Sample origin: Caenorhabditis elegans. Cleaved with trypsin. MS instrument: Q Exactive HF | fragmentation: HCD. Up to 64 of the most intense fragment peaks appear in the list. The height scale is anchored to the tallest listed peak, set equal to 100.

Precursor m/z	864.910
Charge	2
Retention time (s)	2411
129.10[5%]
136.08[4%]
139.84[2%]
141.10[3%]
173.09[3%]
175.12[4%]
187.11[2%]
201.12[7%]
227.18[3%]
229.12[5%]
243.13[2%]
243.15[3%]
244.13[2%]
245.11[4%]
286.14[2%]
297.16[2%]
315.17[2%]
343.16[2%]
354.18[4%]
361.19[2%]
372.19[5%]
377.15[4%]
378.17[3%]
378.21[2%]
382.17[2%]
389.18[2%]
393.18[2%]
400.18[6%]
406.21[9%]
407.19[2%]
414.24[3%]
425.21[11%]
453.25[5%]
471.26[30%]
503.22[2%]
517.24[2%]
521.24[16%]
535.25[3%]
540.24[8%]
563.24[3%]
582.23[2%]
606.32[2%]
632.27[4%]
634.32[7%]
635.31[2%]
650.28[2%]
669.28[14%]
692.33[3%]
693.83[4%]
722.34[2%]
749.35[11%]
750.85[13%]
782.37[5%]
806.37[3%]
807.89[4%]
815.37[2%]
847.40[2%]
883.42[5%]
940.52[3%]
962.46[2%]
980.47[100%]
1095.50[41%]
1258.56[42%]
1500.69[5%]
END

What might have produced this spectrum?
VEK(gg)YDPTIEDSYR (99%)

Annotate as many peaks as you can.
136.08 imm Y
175.12 y1
201.12 a2
229.12 b2
243.13 int IE
354.18 int EK(gg)-H2O
372.19 int EK(gg)
378.21 int K(gg)Y-CO
406.21 int K(gg)Y
425.21 y3
453.25 b3-H2O
471.26 b3
517.24 int EK(gg)Y-H2O
521.24 int K(gg)YD
535.25 int EK(gg)Y
540.24 y4
606.32 a4
634.32 b4
650.28 int EK(gg)YD
669.28 y5
749.35 b5
750.85 y11++
782.37 y6
806.37 y12-H2O++
815.37 y12++
883.42 y7
962.46 y8-H2O
980.47 y8
1095.50 y9
1258.56 y10
1500.69 y11

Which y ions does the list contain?
y1, y3, y4, y5, y6, y7, y8, y9, y10, y11 and y12.